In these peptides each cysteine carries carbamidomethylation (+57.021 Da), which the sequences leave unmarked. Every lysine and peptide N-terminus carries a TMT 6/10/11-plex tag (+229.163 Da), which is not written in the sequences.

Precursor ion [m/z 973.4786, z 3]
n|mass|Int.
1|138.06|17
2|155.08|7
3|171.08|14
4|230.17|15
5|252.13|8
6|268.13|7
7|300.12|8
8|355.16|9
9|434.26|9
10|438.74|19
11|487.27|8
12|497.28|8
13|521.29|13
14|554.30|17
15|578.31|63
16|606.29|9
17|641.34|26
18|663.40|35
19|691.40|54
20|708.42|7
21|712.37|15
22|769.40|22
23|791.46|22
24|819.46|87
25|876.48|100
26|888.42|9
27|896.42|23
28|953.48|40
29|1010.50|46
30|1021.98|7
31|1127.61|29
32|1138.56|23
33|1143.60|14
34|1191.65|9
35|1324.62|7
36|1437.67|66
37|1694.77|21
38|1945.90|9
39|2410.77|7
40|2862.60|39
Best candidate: GFSGLQGPPGPP[Oxidation]GSP[Oxidation]GEQGPSGASGPAGPR, 0.60; alternatively GFSGLQGPP[Oxidation]GPPGSP[Oxidation]GEQGPSGASGPAGPR, 0.10
The peaks do not settle the modification site.
Assignments for the first candidate: 155.08 is internal-GP, 171.08 is internal-P[Oxidation]G, 230.17 is tag ion, 252.13 is internal-GPP, 268.13 is internal-GPP[Oxidation], 300.12 is internal-P[Oxidation]GE, 355.16 is internal-PP[Oxidation]GS, 434.26 is b2, 497.28 is y5, 521.29 is b3, 554.30 is y6, 578.31 is b4, 641.34 is y7, 663.40 is a5, 691.40 is b5, 712.37 is y8, 769.40 is y9, 791.46 is a6, 819.46 is b6, 876.48 is b7, 896.42 is y20^2, 953.48 is y11, 1010.50 is y12, 1021.98 is y23^2, 1127.61 is b10, 1138.56 is y13, 1324.62 is y15, 1437.67 is y16, 1694.77 is y19, 1945.90 is y22

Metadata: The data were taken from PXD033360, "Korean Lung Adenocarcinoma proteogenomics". The biological source of the sample is Homo sapiens. The peptides come from proteins digested with trypsin. Mass spectrometer: Q Exactive. Fragmentation method: HCD.